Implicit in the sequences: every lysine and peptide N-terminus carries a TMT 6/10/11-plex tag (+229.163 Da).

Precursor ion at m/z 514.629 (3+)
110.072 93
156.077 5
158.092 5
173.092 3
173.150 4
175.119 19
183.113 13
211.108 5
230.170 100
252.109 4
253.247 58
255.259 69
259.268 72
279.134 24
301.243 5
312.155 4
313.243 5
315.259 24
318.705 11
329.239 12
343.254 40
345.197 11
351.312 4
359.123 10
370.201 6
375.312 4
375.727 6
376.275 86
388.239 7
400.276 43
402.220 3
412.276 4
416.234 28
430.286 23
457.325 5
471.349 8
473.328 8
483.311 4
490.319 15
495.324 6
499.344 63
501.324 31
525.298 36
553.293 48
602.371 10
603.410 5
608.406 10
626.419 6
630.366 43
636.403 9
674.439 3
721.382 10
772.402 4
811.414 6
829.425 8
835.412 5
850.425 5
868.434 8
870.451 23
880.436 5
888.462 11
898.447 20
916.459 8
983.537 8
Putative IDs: {"DAHVSEALNK": "firm"}
PTMs: only the fixed ones
Elemental formula: C61[13C]8H114N16[15N]2O21
Calculated mass: 1540.8615 Da
Cleavages seen: 7 of 9
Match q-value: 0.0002
Protein match: Uncharacterized protein (KIW84_042216, A0A9D5ASS7)
Position in protein: 71-80
Measured neutral mass: 1540.865 Da
Residues whose order the peaks leave open: V4-S5, A7-L8
Identified fragments: y1 = 376.275 | y2 = 490.319 | y4 = 674.439 | b1 = 345.197 | b2 = 416.234 | b3 = 553.293 | b5²⁺ = 370.201 | b6 = 868.434 | b5-H2O = 721.382 | b6-H2O = 850.425 | a2 = 388.239 | a3 = 525.298 | immonium H = 110.072 | tag ion = 230.170

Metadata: The sample was taken from Lathyrus oleraceus subsp. oleraceus. Sample details: material: seed protein isolate. Digest: trypsin. Mass spectrometer: Q Exactive.